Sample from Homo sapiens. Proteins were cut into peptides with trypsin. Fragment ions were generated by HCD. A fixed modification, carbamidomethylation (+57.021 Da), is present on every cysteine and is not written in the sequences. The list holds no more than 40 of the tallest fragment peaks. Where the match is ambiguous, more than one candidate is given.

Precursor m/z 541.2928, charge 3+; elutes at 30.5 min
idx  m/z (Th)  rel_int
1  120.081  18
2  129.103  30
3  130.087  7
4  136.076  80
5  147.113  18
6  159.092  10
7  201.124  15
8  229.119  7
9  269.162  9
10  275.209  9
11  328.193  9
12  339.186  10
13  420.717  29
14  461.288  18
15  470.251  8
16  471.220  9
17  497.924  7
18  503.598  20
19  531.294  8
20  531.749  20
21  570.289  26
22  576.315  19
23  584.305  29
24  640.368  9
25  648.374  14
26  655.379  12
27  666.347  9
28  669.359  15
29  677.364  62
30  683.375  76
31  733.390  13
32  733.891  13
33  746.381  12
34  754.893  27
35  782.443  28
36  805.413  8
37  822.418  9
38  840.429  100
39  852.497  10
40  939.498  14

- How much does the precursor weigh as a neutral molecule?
  With 1.00728 as the proton mass, (m/z − 1.00728) × 3 = 1620.857 Da.

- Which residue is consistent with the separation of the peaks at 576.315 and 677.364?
  It works out to 101.049, which fits threonine (T) (residue mass 101.048).

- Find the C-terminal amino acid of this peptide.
  That is lysine (K).

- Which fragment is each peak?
  129.103 a1 | 130.087 y1-17 | 136.076 imm Y | 147.113 y1 | 159.092 imm W | 275.209 y2 | 339.186 y5^2 | 420.717 y6^2 | 461.288 y3 | 470.251 y7^2 | 576.315 y4 | 584.305 b5 | 655.379 a6 | 666.347 b6-17 | 677.364 y5 | 683.375 b6 | 733.390 y12^2 | 733.891 y12^2 13C | 782.443 b7 | 822.418 y6-18 | 840.429 y6 | 939.498 y7

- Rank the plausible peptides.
  [Carbamyl]-IPKSDVVYTDWKK
Conf.: high, 99%

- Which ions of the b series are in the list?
  b5, b6 and b7.